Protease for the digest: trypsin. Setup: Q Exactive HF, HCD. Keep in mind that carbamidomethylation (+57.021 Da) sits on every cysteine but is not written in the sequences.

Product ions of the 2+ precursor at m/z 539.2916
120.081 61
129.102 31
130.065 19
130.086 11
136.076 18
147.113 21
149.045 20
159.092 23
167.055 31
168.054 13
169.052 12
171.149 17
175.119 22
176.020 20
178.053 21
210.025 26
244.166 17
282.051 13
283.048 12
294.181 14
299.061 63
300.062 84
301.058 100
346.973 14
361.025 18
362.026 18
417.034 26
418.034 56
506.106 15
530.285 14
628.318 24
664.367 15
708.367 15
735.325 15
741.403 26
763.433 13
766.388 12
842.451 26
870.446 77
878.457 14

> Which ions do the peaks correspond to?
147.113 y1, 294.181 y2, 664.367 y5, 763.433 y6, 129.102 y1-H2O, 130.086 y1-NH3, 766.388 b6-H2O, 530.285 precursor-H2O²⁺, 120.081 immonium F, 159.092 immonium W

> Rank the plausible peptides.
QWVIQEFK
Confidence: almost certain

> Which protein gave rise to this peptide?
Protein farnesyltransferase/geranylgeranyltransferase type-1 subunit alpha (FNTA, P49354), residues 207 to 214.

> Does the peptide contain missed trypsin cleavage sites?
No site was missed.

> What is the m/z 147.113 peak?
The ion y1 accounts for m/z 147.113: the last residue (K), charge 1+.

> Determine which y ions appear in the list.
y1, y2, y5 and y6.